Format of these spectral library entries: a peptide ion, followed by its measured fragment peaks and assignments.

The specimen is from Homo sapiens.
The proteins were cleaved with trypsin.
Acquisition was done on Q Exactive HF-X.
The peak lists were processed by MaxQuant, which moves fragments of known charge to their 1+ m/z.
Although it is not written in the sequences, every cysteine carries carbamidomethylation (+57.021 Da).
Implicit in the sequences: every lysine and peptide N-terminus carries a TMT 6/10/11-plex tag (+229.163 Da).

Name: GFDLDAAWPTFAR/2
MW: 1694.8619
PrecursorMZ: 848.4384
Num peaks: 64
110.071 10
120.081 13 immonium F
136.076 5
158.092 5 y1-NH3
159.092 21 immonium W
173.150 3
175.119 27 y1
181.097 4 internal-PT-H2O
186.153 3
199.108 5 internal-PT
212.103 4
227.066 3
229.129 3 y2-NH3
230.170 58 tag ion
246.156 3 y2
248.181 5
258.108 3 internal-DAA
283.140 3
287.191 12 b1
288.119 5
316.114 21
328.166 4
342.202 4
343.255 3
376.197 5 y3-NH3
376.275 32
387.151 14
393.224 3 y3
406.265 5 a2
434.260 5 b2
447.312 4
477.323 7
491.304 3
507.316 37
549.287 36 b3
574.298 10 y10++
578.371 8
591.324 11 y5
592.352 7
622.343 12
628.386 8
662.373 5 b4
691.453 4
735.428 3
741.471 7
760.380 4 y6-NH3
777.399 37 b5
799.474 4
839.437 4 p-H2O++
870.515 5
891.474 4 a7
919.476 80 b7
1034.507 5 y9
1077.557 7 a8
1105.552 9 b8
1147.589 18 y10
1210.637 4
1262.615 3 y11
1466.707 4
1520.713 3
1539.745 42
1695.869 100 p
1773.031 12
1886.113 5
Confidence: 0.99